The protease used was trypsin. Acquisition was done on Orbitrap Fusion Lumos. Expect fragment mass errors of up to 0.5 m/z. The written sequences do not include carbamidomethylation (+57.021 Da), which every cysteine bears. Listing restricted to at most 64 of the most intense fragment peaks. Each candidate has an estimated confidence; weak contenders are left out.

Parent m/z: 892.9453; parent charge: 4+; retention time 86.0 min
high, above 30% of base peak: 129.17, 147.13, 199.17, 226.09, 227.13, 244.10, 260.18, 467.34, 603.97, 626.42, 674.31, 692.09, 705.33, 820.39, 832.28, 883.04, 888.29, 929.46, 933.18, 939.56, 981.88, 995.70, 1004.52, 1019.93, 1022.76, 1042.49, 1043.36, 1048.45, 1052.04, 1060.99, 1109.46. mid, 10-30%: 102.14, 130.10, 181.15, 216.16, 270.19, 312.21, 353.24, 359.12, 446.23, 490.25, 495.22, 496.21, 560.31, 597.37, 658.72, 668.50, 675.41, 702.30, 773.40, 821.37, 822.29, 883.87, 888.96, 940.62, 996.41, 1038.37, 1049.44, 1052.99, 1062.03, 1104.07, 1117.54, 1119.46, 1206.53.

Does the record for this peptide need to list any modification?
No.

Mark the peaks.
- y1+ +K, 147.13
- y2+ +L, 260.18
- y4+ +DD, 490.25
- y6+ +SK, 705.33
- y6++, 353.24
- y7+ +D, 820.39
- y8++ +I, 467.34
- y9+ +D, 1048.45
- y10+ +A, 1119.46
- y11+ +S, 1206.53
- y11++, 603.97
- y12++ +E, 668.50
- y26+++, 981.88
- y28+++ +AL, 1043.36
- b2+ +EN, 244.10
- b6+, 626.42
- b7+ +F, 773.40
- b9+ +HQ, 1038.37
- b18++, 1004.52
- b19++ +L, 1060.99
- b20++ +L, 1117.54
- b30+++, 1104.07
- y1-H2O+, 129.17
- b2-H2O+, 226.09
- b5-H2O+, 495.22
- a1+, 102.14
- a2+, 216.16
- y10++ or b10-H2O++, 560.31
- y7+ isotope, 821.37
- y9+ isotope, 1049.44

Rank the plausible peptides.
ENPTALFHQVCGDRPATLLLESADIDSKDDLK
Conf.: 99%
Other contenders: nothing close

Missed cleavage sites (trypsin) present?
1; cleavage was missed after K28.

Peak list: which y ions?
y1, y2, y4, y6, y7, y8, y9, y10, y11, y12, y26 and y28.

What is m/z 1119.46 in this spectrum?
At m/z 1119.46 the ion is y10+, which denotes the last 10 residues (ADIDSKDDLK), charge 1+.